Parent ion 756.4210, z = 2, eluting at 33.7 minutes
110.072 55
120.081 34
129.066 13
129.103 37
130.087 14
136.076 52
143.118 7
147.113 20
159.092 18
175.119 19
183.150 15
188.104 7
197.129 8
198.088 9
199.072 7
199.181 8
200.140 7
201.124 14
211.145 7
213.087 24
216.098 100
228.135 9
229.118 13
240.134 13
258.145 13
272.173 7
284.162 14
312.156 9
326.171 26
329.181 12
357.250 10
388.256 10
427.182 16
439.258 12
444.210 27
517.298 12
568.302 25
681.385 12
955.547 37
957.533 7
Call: TNIDIPDLIEIQK (0.99)
Chemical formula: C67H114N16O23 | Precursor error: +2.1 ppm | Bonds covered: 7 of 12 | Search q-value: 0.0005 | Source protein: DNA-directed RNA polymerase subunit beta (rpoB, A0A0K2GAJ6) | Protein's organism: Nitrospira moscoviensis | Observed mass: 1510.827 Da | Order not fixed by the main ion series: T1-N2, P6-I9, I11-Q12
Assignments: 216.10 -> b(2)+; 129.10 -> y(1)-H2O+; 955.55 -> y(8)+; 444.21 -> b(4)+; 326.17 -> internal DIP; 568.30 -> internal PDLIE; 147.11 -> y(1)+; 427.18 -> b(4)-NH3+; 130.09 -> y(1)-NH3+; 258.15 -> y(2)-NH3+; 517.30 -> y(4)+; 681.39 -> internal PDLIEI; 439.26 -> internal IDIP; 329.18 -> b(3)+; 388.26 -> y(3)+; 312.16 -> b(3)-NH3+; 198.09 -> b(2)-H2O+; 199.07 -> b(2)-NH3+; 188.10 -> a(2)+

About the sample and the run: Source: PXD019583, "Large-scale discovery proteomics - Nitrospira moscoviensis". The analysed material came from Nitrospira moscoviensis. Conditions of this sample: strain: M-1; genome: NZ_CP011801.1; material: cells; medium: NOB mineral salts medium with nitrite; setting: membrane bioreactor, steady state; extract: membrane protein fraction (DDM solubilised). Protease for the digest: trypsin. Measured on Q Exactive.